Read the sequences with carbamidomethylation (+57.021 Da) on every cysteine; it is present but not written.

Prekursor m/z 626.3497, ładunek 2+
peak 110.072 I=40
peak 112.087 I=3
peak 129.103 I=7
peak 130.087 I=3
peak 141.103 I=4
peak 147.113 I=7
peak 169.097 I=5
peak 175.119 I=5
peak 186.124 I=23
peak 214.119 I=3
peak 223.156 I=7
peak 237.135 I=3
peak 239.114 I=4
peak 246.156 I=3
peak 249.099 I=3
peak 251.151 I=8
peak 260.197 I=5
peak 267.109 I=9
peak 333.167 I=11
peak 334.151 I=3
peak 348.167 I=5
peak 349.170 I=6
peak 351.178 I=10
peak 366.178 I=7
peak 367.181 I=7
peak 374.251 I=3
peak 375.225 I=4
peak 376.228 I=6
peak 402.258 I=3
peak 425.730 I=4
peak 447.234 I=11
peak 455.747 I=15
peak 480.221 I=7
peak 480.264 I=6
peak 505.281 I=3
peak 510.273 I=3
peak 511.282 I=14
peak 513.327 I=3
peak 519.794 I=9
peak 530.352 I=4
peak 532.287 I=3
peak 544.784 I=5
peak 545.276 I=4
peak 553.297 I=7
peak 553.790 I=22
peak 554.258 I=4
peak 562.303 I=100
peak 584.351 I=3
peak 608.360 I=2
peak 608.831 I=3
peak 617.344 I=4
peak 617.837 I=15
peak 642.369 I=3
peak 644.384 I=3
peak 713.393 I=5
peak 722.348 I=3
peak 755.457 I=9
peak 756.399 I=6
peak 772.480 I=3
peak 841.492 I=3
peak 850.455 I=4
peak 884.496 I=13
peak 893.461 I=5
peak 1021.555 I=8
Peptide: NVHELERARK, almost certain
Theoretical neutral mass: 1250.6844 Da | Precursor error: +0.4 ppm | Share of listed intensity explained: 44% | Bond coverage: 6 of 9 | Source protein: Myosin-14 (Myh14, Q6URW6) | Species: Mus musculus | Neutral mass: 1250.685 Da | Residues the ladder does not order: N1-V2, L5-E6, A8-R9
Peaks accounted for:
imm. H: 110.072
imm. R-NH3: 112.087
y1-H2O: 129.103
y1-NH3: 130.087
y1: 147.113
a2: 186.124
b2: 214.119
b3-H2O: 333.167
b3-NH3: 334.151
internal VHE-H2O: 348.167
b3: 351.178
internal VHE: 366.178
y3: 374.251
b4: 480.221
y8-NH3²⁺: 511.282
y4-NH3: 513.327
y8²⁺: 519.794
y4: 530.352
b9-NH3²⁺: 544.784
b9²⁺: 553.297
parent-H2O²⁺: 617.344
parent-NH3²⁺: 617.837
y5-NH3: 642.369
b6: 722.348
y6-NH3: 755.457
y6: 772.480
y7-NH3: 884.496
y8-NH3: 1021.555

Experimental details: Taxonomy: Mus musculus. Experimental condition: fraction: SAX fraction pH 11. The digest was prepared with trypsin. The data were collected using HCD fragmentation.